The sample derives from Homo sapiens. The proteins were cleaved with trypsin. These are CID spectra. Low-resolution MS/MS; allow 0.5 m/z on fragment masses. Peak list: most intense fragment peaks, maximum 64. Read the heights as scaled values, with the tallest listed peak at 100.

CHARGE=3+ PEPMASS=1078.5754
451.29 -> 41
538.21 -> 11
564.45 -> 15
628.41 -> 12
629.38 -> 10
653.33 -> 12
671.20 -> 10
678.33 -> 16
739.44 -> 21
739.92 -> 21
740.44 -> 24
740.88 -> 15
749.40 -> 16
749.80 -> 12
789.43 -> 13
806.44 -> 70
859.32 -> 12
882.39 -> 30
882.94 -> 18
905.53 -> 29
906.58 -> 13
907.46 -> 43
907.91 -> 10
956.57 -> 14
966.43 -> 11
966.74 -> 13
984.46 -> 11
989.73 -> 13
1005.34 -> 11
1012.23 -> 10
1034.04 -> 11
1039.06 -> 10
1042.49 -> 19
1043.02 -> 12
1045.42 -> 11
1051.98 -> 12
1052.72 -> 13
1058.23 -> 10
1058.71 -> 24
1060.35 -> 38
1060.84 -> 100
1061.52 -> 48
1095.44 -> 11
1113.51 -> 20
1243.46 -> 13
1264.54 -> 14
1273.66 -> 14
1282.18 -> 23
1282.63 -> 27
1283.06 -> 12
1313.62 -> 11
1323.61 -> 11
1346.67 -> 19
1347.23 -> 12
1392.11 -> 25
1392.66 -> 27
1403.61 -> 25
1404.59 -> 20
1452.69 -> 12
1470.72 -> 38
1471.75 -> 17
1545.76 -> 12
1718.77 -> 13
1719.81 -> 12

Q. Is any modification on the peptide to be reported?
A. Yes. Modification list: a TMTpro tag on K27.

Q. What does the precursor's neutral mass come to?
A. 3232.704 Da, calculated as (m/z − 1.00728) × 3.

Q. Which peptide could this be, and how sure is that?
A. LDVTIEPSEEPLFPADELYGIVGANLK[TMTpro]
Estimated confidence: secure

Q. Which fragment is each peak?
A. y1+ 451.29 | y2+ 564.45 | b6-H2O+ 653.33 | b6+ 671.20 | y3+ 678.33 | y4+ 749.40 | y5-NH3+ 789.43 | y5+ 806.44 | y14++ 882.39 | y6+ 905.53 | y6+ isotope 906.58 | b9-H2O+ 966.43 | b9+ 984.46 | y17++ 1060.84 | b10-H2O+ 1095.44 | b10+ 1113.51 | y21++ 1282.63 | b12+ 1323.61 | y22++ 1346.67 | b26++ 1392.66 | b13-H2O+ 1452.69 | b13+ 1470.72 | b13+ isotope 1471.75

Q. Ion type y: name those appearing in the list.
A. y1, y2, y3, y4, y5, y6, y14, y17, y21 and y22.

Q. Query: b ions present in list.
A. b6, b9, b10, b12, b13 and b26.

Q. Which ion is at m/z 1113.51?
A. The peak at m/z 1113.51 is the ion b10+, which here means the first 10 residues (LDVTIEPSEE), charge 1+.

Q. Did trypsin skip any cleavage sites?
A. No.